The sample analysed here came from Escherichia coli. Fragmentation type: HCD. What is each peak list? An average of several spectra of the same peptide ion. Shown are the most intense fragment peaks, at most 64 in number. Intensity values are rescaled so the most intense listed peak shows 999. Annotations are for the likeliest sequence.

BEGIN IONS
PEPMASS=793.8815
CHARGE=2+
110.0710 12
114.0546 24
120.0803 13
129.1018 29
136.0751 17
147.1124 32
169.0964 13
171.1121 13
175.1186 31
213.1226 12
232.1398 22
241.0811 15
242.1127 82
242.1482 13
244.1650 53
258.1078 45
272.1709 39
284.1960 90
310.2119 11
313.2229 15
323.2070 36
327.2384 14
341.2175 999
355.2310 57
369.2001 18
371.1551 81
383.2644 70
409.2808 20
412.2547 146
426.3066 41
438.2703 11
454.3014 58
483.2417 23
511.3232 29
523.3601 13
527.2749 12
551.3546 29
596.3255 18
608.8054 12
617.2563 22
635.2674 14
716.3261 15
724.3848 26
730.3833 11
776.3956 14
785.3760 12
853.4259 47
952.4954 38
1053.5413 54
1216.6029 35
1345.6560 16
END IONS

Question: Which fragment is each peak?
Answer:
- imm H, 110.0710
- b1+, 114.0546
- imm Y, 136.0751
- y1+, 175.1186
- y2+, 232.1398
- b2+, 242.1127
- y3+, 369.2001
- b3+, 371.1551
- y4+, 483.2417
- y9++, 527.2749
- y5+, 596.3255
- y10++, 608.8054
- b5-H2O+, 617.2563
- b5+, 635.2674
- b6-H2O+, 716.3261
- y6+, 724.3848
- y7+, 853.4259
- y8+, 952.4954
- y9+, 1053.5413
- y10+, 1216.6029
- y11+, 1345.6560

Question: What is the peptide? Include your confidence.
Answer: (ac)-AQEYTVEQLNHGR (confident, 99%)

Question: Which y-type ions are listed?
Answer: y1, y2, y3, y4, y5, y6, y7, y8, y9, y10 and y11.

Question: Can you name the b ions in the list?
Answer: b1, b2, b3 and b5.